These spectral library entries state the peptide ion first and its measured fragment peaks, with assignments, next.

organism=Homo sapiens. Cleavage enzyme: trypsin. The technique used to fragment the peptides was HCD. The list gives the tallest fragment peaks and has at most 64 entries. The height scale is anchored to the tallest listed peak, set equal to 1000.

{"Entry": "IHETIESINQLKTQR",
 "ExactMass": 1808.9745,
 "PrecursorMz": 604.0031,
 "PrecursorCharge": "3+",
 "Mz": [102.06, 110.07, 115.09, 120.08, 129.10, 136.08, 143.08, 166.06, 175.12, 185.17, 187.15, 200.14, 213.09, 214.12, 215.14, 223.16, 231.10, 234.13, 235.15, 249.10, 251.15, 263.14, 267.11, 293.11, 303.18, 326.17, 380.19, 392.18, 401.22, 404.23, 481.24, 532.32, 544.32, 560.30, 566.31, 573.34, 598.33, 599.84, 608.84, 611.34, 644.37, 645.41, 665.38, 697.32, 701.26, 701.32, 715.41, 715.91, 716.41, 723.37, 771.42, 771.92, 773.47, 780.43, 792.40, 810.41, 814.41, 870.48, 887.51, 925.44, 943.45, 1087.62, 1106.51, 1216.67],
 "i": [78, 780, 64, 74, 1000, 953, 66, 746, 448, 89, 181, 151, 80, 76, 201, 318, 85, 436, 858, 63, 941, 474, 292, 89, 177, 61, 251, 193, 240, 517, 79, 494, 89, 83, 482, 86, 64, 84, 89, 70, 85, 443, 142, 74, 63, 780, 166, 251, 254, 75, 157, 162, 231, 345, 203, 66, 509, 161, 381, 74, 660, 273, 163, 207],
 "label": ["immonium E", "immonium H", "", "", "", "", "", "", "y1", "", "int. TI-CO", "", "int. ET-H2O", "", "int. TI", "a2", "int. ET", "", "", "int. HE-H2O", "b2", "", "int. HE", "", "y2", "", "b3", "", "", "y3", "b4", "y4", "y9 2+", "", "y14 3+", "", "p-NH3 3+", "y10-H2O 2+", "y10 2+", "", "", "y5", "y11 2+", "", "", "", "", "y12 2+", "y12 2+ M+1", "b6", "y13-H2O 2+", "y13-NH3 2+", "y6", "y13 2+", "b7-H2O", "b7", "", "y7-NH3", "y7", "", "", "y9", "", "y10"]}
Probability correct: 99%

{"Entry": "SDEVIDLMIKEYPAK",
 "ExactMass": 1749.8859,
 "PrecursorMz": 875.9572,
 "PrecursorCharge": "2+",
 "Mz": [101.07, 102.06, 110.07, 120.08, 129.10, 130.09, 136.08, 141.10, 147.11, 167.08, 169.10, 170.09, 175.07, 175.12, 181.06, 183.11, 185.09, 186.12, 187.07, 198.09, 200.10, 200.14, 201.12, 203.07, 212.10, 213.09, 215.14, 216.10, 218.15, 226.12, 226.16, 228.14, 229.12, 244.17, 245.08, 283.14, 283.18, 293.11, 303.18, 315.20, 319.14, 320.13, 325.19, 326.17, 332.11, 403.18, 412.22, 431.18, 478.27, 659.29, 675.31, 682.39, 735.41, 848.49, 885.42, 893.45, 902.44, 903.42, 927.47, 979.54, 999.49, 1092.63, 1207.65, 1320.73],
 "i": [206, 138, 238, 564, 1000, 93, 371, 65, 189, 101, 83, 60, 68, 104, 95, 77, 66, 76, 64, 63, 59, 107, 86, 307, 209, 67, 63, 107, 90, 101, 127, 125, 124, 141, 72, 71, 67, 101, 153, 279, 87, 62, 62, 84, 569, 98, 65, 273, 115, 62, 89, 58, 95, 92, 61, 66, 59, 79, 85, 119, 238, 75, 180, 124],
 "label": ["", "immonium E", "", "", "y1-H2O", "y1-NH3", "immonium Y", "", "y1", "", "", "", "a2", "", "", "", "", "", "", "", "", "y2-H2O", "y2-NH3", "b2", "", "", "", "", "y2", "", "", "", "", "", "", "", "", "", "", "y3", "", "", "", "", "b3", "a4", "", "b4", "y4", "b6", "", "", "y6", "y7", "", "", "", "b8", "", "y8", "", "y9", "y10", "y11"]}
Probability correct: 99%